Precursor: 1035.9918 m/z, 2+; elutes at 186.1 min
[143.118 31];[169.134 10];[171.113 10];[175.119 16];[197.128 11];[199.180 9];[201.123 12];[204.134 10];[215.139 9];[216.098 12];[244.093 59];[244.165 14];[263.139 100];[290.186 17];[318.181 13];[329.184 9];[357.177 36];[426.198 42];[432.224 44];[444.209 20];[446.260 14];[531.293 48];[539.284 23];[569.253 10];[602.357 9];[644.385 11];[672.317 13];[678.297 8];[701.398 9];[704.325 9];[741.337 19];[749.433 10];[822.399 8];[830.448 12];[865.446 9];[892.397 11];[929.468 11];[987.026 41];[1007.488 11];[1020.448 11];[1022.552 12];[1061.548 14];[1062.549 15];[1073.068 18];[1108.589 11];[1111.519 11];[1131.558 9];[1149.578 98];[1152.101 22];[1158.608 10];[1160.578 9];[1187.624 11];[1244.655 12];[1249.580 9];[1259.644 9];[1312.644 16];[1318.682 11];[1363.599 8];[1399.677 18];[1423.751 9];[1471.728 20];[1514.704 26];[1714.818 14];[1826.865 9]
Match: [Carbamidomethyl]-ADISIDSYPSTDFGVLEGK (more likely than not, 70%); something else (less likely, 30%)
Observed mass: 2069.969 Da
Fragment ions: 204.134 [y2]; 216.098 [a2]; 244.093 [b2]; 329.184 [a3]; 357.177 [b3]; 426.198 [b4-H2O]; 444.209 [b4]; 446.260 [y4]; 539.284 [b5-H2O]; 602.357 [y6]; 672.317 [b6]; 741.337 [b7-H2O]; 1131.558 [y11-H2O]; 1149.578 [y11]; 1312.644 [y12]; 1399.677 [y13]; 1514.704 [y14]; 1714.818 [y16]

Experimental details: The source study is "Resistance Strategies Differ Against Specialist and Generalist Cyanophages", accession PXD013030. Proteins were cut into peptides with trypsin. Fragment spectra were generated by HCD and measured on Q Exactive.